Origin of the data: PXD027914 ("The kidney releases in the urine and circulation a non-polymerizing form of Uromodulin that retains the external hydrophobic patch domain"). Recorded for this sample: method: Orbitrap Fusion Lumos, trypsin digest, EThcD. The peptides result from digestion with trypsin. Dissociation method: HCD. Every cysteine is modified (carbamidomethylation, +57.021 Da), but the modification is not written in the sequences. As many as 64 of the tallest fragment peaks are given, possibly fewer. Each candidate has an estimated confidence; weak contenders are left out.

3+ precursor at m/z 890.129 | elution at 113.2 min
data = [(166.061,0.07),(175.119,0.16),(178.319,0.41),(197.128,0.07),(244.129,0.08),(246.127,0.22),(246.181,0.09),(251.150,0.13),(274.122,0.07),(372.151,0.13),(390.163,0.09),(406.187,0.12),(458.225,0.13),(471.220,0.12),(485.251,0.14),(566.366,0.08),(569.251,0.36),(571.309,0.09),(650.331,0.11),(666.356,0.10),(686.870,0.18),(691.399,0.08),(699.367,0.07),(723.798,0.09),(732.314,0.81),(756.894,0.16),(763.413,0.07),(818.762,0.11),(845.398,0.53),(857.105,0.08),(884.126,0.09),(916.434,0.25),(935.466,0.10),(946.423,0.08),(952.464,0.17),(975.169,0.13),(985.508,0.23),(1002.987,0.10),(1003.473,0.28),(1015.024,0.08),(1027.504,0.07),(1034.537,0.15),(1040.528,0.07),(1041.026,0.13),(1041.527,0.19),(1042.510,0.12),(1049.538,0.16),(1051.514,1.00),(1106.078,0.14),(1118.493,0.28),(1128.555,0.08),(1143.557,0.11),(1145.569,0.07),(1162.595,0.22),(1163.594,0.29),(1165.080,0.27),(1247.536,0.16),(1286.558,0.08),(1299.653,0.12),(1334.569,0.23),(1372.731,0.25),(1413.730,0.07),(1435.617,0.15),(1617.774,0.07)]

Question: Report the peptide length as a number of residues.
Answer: Residues: 23.

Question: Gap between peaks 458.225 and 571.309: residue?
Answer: The two peaks differ by 113.084; this matches leucine or isoleucine (L/I), residue mass 113.084.

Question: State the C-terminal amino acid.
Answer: Lysine, symbol K.

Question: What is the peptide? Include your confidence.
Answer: VDKDLQSLEDILHQVEN(deam)KTSEVK (very strong)

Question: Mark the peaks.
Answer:
  246.181 y2+
  458.225 b4+
  571.309 b5+
  650.331 y11++
  691.399 y6+
  699.367 b6+
  763.413 y13++
  818.762 y21+++
  857.105 y22+++
  884.126 parent-H2O+++
  935.466 y8+
  985.508 y17++
  1034.537 y9+
  1040.528 y18-H2O++
  1041.026 y18-NH3++
  1041.527 y18-NH3++ isotope
  1049.538 y18++
  1106.078 y19++
  1143.557 b10+
  1145.569 y10-NH3+
  1162.595 y10+
  1163.594 y20++
  1299.653 y11+